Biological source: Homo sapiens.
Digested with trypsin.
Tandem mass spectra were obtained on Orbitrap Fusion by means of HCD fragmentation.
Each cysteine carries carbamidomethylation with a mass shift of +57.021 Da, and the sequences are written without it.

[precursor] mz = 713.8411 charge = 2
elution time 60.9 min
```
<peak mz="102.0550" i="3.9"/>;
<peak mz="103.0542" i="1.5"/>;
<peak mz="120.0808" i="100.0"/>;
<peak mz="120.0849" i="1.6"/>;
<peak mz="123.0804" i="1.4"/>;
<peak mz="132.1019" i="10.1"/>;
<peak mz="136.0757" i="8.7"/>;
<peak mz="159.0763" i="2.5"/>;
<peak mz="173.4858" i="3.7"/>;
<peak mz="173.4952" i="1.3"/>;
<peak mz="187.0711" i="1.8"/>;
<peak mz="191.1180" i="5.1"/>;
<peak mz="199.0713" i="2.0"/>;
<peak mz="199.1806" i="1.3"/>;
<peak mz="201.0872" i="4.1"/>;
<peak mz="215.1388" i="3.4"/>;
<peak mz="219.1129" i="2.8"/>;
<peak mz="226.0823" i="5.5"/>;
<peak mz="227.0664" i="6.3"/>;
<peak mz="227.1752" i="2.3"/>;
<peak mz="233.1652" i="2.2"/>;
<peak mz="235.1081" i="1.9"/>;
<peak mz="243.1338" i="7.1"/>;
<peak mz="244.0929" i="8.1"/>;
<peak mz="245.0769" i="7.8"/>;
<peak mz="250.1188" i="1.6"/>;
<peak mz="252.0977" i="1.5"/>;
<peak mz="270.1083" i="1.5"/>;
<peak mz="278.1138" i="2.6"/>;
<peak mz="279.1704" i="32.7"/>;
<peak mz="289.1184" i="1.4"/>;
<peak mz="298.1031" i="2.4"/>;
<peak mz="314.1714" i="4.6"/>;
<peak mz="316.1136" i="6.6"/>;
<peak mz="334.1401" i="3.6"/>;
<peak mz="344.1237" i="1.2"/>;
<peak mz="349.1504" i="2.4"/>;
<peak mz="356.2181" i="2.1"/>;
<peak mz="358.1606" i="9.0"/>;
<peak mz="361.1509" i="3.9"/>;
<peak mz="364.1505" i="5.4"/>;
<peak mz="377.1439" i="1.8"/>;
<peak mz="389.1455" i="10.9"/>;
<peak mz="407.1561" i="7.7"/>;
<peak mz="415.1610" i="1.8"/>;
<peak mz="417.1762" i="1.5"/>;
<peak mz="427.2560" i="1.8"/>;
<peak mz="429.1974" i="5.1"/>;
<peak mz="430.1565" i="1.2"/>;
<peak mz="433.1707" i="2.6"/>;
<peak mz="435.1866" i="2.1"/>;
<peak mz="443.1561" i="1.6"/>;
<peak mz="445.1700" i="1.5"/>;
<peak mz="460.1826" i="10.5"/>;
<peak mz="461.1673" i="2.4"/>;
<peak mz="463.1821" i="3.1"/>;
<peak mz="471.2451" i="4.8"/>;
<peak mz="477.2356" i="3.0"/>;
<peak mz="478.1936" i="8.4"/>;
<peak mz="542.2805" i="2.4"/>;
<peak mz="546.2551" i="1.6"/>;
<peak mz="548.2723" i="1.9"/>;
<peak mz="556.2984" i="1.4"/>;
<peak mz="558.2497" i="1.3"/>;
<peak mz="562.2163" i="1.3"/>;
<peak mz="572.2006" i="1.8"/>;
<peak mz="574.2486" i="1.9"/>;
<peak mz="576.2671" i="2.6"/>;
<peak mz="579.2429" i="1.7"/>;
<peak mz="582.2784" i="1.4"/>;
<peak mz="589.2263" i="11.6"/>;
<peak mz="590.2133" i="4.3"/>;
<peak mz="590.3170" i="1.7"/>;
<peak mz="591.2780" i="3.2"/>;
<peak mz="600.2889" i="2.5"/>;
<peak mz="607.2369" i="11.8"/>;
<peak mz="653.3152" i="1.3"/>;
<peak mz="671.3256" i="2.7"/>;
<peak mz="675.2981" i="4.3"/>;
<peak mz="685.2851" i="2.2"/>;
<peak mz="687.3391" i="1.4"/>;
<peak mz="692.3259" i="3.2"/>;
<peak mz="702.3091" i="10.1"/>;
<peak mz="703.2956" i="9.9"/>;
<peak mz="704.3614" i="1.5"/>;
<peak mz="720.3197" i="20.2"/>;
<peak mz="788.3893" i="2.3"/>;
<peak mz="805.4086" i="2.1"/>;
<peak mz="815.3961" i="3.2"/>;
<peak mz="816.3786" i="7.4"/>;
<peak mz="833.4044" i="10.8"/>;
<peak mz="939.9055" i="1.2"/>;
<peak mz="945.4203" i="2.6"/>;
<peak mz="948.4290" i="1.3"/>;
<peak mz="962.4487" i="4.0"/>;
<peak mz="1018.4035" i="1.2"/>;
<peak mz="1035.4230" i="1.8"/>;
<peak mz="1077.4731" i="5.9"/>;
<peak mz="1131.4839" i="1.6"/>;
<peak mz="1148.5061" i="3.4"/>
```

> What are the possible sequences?
1. ENYAELLEDAFL [99%]

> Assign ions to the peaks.
132.1019 y1; 279.1704 y2; 244.0929 b2; 407.1561 b3; 478.1936 b4; 607.2369 b5; 720.3197 b6; 833.4044 b7; 962.4487 b8; 1077.4731 b9; 1148.5061 b10; 576.2671 y5-H2O; 226.0823 b2-H2O; 227.0664 b2-NH3; 389.1455 b3-H2O; 460.1826 b4-H2O; 461.1673 b4-NH3; 589.2263 b5-H2O; 590.2133 b5-NH3; 702.3091 b6-H2O; 703.2956 b6-NH3; 815.3961 b7-H2O; 816.3786 b7-NH3; 945.4203 b8-NH3; 1131.4839 b10-NH3; 102.0550 a1; 579.2429 a5; 692.3259 a6; 805.4086 a7; 159.0763 internal DA-CO; 187.0711 internal DA; 191.1180 internal AF-CO; 199.1806 internal LL-CO; 201.0872 internal AE; 215.1388 internal EL-CO; 219.1129 internal AF; 227.1752 internal LL; 235.1081 internal YA; 243.1338 internal EL; 245.0769 internal ED; 250.1188 internal NY-CO; 278.1138 internal NY; 298.1031 internal EDA-H2O; 314.1714 internal AEL; 316.1136 internal EDA; 334.1401 internal DAF; 349.1504 internal NYA; 356.2181 internal ELL; 358.1606 internal LED; 364.1505 internal YAE; 427.2560 internal AELL; 429.1974 internal LEDA; 463.1821 internal EDAF; 471.2451 internal LLED; 477.2356 internal YAEL; 120.0808 imm F; 136.0757 imm Y

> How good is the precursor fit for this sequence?
Calculated m/z 713.8405 implies an error of +0.9 ppm.